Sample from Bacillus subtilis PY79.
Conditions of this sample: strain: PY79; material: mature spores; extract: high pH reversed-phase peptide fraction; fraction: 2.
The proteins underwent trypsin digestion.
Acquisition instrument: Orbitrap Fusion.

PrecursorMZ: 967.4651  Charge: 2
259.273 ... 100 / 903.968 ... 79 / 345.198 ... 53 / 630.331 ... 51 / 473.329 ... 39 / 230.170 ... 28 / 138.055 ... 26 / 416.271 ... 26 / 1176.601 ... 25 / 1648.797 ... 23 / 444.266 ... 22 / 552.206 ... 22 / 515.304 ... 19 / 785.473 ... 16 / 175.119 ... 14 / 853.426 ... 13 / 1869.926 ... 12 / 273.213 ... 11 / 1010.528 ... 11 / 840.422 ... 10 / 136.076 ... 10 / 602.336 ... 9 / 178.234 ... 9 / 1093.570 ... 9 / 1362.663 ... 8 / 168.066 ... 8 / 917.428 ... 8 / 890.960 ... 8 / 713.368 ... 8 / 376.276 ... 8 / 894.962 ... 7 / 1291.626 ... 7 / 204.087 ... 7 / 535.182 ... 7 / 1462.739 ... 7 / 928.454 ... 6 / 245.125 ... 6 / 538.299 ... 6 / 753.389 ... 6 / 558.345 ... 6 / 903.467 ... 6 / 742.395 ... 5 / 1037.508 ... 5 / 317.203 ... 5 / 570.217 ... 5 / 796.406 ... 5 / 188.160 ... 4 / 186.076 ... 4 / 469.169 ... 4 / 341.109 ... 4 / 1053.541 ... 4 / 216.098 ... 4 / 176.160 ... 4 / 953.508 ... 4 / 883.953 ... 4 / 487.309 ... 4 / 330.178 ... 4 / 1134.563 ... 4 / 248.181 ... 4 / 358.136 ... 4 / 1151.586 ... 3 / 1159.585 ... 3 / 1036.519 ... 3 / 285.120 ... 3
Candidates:
  [TMT6plex]-DVADM[Oxidation]M[Oxidation]GISQSYISR [0.99]
PTMs: a TMT 6/10/11-plex tag on the N-terminus, oxidation on M5 and oxidation on M6; Calculated mass: 1932.9124 Da; Precursor mass error: +1.7 ppm; Share of listed intensity explained: 36%; Cleavages seen: 10 of 14; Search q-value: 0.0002; From protein: RNA polymerase sigma-E factor (sigE, P06222); Protein positions: 208-222; Organism: Bacillus subtilis; Observed mass: 1932.916 Da
Fragment ions:
mz,ion
345.20,b1
630.33,b4
230.17,tag ion
416.27,a2
444.27,b2
515.30,b3
175.12,y1
1010.53,y9
840.42,y7
136.08,Y immonium
602.34,a4
1093.57,y10-CH4SO
917.43,b7-CH4SO
713.37,b5-CH4SO
245.13,y2-NH3
538.30,y4
753.39,y6
317.20,a1
953.51,y8
487.31,a3